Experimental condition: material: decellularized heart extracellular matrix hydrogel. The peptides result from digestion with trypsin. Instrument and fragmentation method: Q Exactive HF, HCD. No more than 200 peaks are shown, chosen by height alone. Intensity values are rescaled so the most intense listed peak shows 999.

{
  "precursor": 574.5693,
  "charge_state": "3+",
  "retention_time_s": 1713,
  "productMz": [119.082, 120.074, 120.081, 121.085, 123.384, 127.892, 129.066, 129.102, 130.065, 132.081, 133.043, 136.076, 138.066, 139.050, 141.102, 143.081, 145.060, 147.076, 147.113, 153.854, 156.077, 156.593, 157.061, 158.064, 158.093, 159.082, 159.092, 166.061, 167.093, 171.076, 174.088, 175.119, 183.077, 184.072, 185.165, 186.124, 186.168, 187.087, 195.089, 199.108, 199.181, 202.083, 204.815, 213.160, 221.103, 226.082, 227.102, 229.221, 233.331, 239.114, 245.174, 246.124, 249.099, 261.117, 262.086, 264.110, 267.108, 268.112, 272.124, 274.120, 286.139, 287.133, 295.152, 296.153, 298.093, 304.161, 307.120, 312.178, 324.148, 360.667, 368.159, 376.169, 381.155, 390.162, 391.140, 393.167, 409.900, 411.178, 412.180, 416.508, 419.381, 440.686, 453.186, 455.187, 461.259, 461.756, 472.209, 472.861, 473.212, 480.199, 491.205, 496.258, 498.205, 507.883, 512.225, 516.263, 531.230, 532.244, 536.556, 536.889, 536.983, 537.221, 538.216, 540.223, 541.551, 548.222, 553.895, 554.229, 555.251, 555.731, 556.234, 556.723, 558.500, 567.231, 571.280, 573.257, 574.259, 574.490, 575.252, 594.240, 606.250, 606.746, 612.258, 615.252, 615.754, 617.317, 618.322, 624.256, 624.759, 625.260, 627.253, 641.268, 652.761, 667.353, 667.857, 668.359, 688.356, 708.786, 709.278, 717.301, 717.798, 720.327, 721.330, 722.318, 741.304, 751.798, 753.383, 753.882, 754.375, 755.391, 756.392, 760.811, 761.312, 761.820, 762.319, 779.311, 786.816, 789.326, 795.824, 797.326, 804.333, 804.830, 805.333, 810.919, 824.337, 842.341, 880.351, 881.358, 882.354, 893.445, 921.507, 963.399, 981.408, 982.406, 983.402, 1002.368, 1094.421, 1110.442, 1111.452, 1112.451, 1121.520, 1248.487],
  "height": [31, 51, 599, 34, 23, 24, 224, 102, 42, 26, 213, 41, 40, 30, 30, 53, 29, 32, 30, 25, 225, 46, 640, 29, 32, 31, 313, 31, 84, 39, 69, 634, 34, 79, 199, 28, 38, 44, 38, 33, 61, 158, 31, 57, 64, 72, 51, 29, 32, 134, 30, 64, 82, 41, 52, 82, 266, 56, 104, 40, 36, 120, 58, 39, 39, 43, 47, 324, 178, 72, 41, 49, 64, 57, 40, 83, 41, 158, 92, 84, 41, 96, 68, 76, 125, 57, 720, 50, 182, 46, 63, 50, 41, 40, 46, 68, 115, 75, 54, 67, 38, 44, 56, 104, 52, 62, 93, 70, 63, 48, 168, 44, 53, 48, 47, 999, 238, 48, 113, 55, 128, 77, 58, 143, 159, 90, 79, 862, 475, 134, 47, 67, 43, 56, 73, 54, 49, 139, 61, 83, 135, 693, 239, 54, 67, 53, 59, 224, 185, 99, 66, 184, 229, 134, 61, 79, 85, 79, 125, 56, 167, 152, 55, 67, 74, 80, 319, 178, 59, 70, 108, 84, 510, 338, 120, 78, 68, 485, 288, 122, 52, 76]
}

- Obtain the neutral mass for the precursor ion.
  (m/z − 1.00728) × 3 = 1720.686 Da.

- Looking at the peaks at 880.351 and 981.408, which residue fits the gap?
  The interval measures 101.057 and matches threonine (T), residue mass 101.048.

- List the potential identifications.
  [Carbamidomethyl]-GSSWHETC[Carbamidomethyl]FTC[Carbamidomethyl]HR
Confidence in the match: probable

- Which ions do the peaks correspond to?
  624.256 y9++, 472.209 y3+, 720.327 y5+, 175.119 y1+, 120.081 imm. F, 981.408 y7+, 1110.442 y8+, 624.759 y9++ isotope, 982.406 y7+ isotope, 312.178 y2+, 880.351 y6+, 159.092 imm. W, 1111.452 y8+ isotope, 267.108 internal HE, 721.330 y5+ isotope, 761.312 y11++ isotope, 133.043 imm. C(cam), 760.811 y11++, 473.212 y3+ isotope, 324.148 internal WH, 881.358 y6+ isotope, 556.234 y4-NH3+, 804.333 y12++, 615.754 y9-NH3++, 202.083 b2+, 411.178 internal SWH, 804.830 y12++ isotope, 615.252 y9-H2O++, 708.786 y10-NH3++, 717.798 y10++ isotope, 239.114 internal HE-CO, 761.820 y11++ 2nd isotope, 625.260 y9++ 2nd isotope, 795.824 y12-NH3++, 1112.451 y8+ 2nd isotope, 287.133 y4++, 983.402 y7+ 2nd isotope, 540.223 internal SWHE, 440.686 y6++, 412.180 internal SWH isotope, 963.399 y7-H2O+, 717.301 y10++, 393.167 internal SWH-H2O, 249.099 internal HE-H2O, 842.341 b7+, 184.072 b2-H2O+, 1002.368 b8+, 455.187 y3-NH3+, 824.337 b7-H2O+, 360.667 y5++, 174.088 a2+, 453.186 internal WHE, 536.889 y12+++ isotope, 741.304 b6+, 246.124 internal SW-CO, 491.205 y7++, 555.251 y4-H2O+, 762.319 y11++ 3rd isotope, 882.354 y6+ 2nd isotope, 295.152 y2-NH3+, 612.258 b5+, 268.112 internal HE isotope, 594.240 b5-H2O+, 805.333 y12++ 2nd isotope, 536.556 y12+++, 751.798 y11-H2O++, 262.086 internal TC[Carbamidomethyl], 555.731 y8++, 156.593 y2++, 537.221 y12+++ 2nd isotope, 368.159 internal HET, 261.117 a3+, 274.120 internal SW, 296.153 internal WH-CO, 121.085 imm. F isotope, 158.093 y1-NH3+